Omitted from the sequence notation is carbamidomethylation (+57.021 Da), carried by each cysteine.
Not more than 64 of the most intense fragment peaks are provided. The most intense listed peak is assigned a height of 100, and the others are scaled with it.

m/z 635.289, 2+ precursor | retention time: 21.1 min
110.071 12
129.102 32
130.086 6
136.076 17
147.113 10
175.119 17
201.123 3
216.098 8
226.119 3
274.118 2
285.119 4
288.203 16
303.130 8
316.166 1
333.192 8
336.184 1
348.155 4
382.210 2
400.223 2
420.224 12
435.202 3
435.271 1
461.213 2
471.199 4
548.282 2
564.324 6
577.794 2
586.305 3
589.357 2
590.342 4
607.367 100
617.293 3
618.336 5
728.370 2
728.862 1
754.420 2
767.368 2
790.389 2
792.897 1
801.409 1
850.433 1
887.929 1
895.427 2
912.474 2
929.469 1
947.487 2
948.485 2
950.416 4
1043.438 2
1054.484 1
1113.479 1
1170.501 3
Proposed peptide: VGYCNQLCQK (99%)
Elemental formula: C52H84N16O17S2; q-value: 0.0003; Neutral mass: 1268.563 Da; Residues the ladder does not order: N5-Q6, C8-Q9
Ions assigned: a2 = 129.102; y1-NH3 = 130.086; imm. Y = 136.076; y1 = 147.113; y3 = 435.202; y4 = 548.282; y6 = 790.389; y7 = 950.416; y8 = 1113.479; y9 = 1170.501

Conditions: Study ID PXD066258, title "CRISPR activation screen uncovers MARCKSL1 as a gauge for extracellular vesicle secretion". In terms of species, the sample is from Homo sapiens. Proteins were digested with trypsin. Fragmentation was done with HCD.